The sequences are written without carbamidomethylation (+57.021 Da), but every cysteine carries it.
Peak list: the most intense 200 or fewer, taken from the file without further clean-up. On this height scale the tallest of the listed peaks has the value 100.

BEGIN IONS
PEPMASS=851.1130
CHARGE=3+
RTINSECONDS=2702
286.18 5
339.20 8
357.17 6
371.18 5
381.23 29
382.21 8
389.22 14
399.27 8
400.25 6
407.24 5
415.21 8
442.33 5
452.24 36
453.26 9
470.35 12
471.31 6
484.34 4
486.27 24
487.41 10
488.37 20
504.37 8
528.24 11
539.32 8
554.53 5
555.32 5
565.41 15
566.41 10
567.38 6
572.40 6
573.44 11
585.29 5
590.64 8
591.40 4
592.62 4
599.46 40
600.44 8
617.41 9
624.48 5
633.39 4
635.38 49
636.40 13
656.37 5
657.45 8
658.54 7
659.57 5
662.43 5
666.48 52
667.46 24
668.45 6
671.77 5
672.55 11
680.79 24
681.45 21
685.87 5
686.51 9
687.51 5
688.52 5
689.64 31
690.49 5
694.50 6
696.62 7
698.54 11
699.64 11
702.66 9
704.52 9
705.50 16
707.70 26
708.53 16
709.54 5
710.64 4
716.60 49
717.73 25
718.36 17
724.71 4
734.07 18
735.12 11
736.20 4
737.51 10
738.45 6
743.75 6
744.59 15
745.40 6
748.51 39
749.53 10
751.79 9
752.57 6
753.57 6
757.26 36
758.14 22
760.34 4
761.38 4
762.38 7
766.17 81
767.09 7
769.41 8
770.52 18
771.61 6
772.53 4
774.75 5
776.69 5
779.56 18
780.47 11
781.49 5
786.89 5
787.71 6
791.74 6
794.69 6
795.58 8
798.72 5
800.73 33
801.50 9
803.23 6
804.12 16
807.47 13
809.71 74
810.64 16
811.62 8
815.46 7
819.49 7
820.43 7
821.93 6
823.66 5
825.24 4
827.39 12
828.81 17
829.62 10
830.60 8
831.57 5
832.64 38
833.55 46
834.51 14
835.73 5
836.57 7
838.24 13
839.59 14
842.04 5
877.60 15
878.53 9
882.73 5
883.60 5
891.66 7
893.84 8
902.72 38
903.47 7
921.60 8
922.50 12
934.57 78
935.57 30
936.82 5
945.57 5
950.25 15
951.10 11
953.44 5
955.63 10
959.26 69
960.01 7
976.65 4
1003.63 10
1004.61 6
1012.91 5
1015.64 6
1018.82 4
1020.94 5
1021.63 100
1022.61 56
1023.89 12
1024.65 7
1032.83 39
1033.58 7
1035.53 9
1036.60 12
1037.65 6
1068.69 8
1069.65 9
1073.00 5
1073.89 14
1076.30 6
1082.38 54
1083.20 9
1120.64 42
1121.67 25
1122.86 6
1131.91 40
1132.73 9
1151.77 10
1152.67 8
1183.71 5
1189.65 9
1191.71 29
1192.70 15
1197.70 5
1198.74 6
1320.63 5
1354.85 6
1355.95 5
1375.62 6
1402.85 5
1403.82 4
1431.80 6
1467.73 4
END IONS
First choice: KGTIQELGQNQYAVSGEIFVVDR 0.99
Mods: none
Chemical formula: C112H179N31O37
Precursor error: +3.7 ppm
Matched intensity: 42%
Bonds covered: 16 of 22
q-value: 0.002
From protein: DNA topoisomerase 2-beta (TOP2B, Q02880)
Species: Homo sapiens
Specificity: one end was not made by the enzyme
Order taken from the database: K1-G2, T3-E6, G8-Q9, D22-R23
Annotation: y3 (389.22) | y4-H2O (470.35) | y4 (488.37) | b11(2+) (599.46) | y5-H2O (617.41) | y5 (635.38) | y5 isotope (636.40) | b6 (657.45) | b13(2+) (716.60) | y6 (748.51) | y6 isotope (749.53) | b14(2+) (766.17) | b7 (770.52) | b7 isotope (771.61) | b15(2+) (809.71) | b16(2+) (838.24) | y7 (877.60) | y7 isotope (878.53) | b17(2+) (902.72) | y8 (934.57) | y8 isotope (935.57) | b9 (955.63) | b18(2+) (959.26) | y9 (1021.63) | y9 isotope (1022.61) | b19(2+) (1032.83) | b10 (1069.65) | b20(2+) (1082.38) | y10 (1120.64) | y10 isotope (1121.67) | b21(2+) (1131.91) | y21(2+) (1183.71) | y11 (1191.71) | y11 isotope (1192.70) | b11 (1197.70) | y12 (1354.85) | y12 isotope (1355.95) | b13 (1431.80)

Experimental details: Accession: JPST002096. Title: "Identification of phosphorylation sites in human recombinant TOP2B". The sample was sourced from Homo sapiens. Sample conditions: strain: HEK293 (protein source); material: recombinant deubiquitinated TOP2B protein, gel band; method: nano C18 LC-MS/MS, LTQ-Orbitrap Velos Pro, CID top-10. The proteins were cleaved with trypsin. Fragmented by CID. Expect fragment mass errors of up to 0.5 m/z.